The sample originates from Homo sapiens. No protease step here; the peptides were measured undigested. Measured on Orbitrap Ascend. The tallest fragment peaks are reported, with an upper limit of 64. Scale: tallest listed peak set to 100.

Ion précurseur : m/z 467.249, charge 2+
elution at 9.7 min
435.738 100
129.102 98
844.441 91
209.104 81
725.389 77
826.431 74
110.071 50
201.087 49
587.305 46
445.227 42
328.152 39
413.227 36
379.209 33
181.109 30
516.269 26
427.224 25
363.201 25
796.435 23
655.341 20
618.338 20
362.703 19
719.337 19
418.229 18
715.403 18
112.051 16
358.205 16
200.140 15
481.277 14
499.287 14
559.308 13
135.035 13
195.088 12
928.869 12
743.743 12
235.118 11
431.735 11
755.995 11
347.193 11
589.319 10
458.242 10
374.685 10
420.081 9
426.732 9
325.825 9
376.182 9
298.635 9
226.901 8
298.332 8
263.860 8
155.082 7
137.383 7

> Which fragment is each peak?
347.19: y3 +KEA | 418.23: y4 +A | 725.39: y7 +HGL | 363.20: y7(2+) | 796.44: y8 +A | 209.10: b2 +HA | 516.27: b5 +HGL | 587.31: b6 +A | 715.40: b7 +K | 358.21: b7(2+) | 844.44: b8 +E | 201.09: y2-H2O | 328.15: b3-H2O | 826.43: b8-H2O | 181.11: a2 | 559.31: a6 | 458.24: parent-H2O(2+) | 195.09: internal-HG | 200.14: internal-AK | 379.21: internal-AHGL | 110.07: imm H

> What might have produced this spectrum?
HAHGLAKEA (99%)

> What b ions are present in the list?
b2, b5, b6, b7 and b8.

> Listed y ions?
y3, y4, y7 and y8.

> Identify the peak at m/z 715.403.
The signal at m/z 715.403 is annotated b7: the first 7 residues (HAHGLAK), charge 1+.

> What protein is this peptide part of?
Uncharacterized protein FAM120AOS (FAM120AOS, Q5T036), residues 213 to 221.